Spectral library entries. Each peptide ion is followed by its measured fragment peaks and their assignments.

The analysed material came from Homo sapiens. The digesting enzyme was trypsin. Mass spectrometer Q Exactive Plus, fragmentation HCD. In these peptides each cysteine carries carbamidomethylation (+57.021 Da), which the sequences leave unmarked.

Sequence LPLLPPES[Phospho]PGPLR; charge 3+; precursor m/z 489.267
110.072 | 10
114.365 | 8
120.081 | 16
126.055 | 10
175.119 | 12 [y1]
183.149 | 74 [a2]
185.147 | 9
199.181 | 10
209.525 | 8
211.144 | 86 [b2]
212.353 | 9
224.405 | 8
226.282 | 10
270.168 | 11 [y5++]
272.900 | 9
283.169 | 9
291.929 | 9
304.683 | 12 [y6-H3PO4++]
305.181 | 13
324.228 | 18 [b3]
331.017 | 8
385.254 | 11 [y3]
393.175 | 9
404.316 | 10
417.726 | 19 [y8-H3PO4++]
442.278 | 21 [y4]
450.111 | 8
466.254 | 100 [y9-H3PO4++]
539.327 | 12 [y5]
737.390 | 19 [y7-H3PO4]
834.446 | 22 [y8-H3PO4]
931.495 | 11 [y9-H3PO4]
Conf.: almost certain, 99%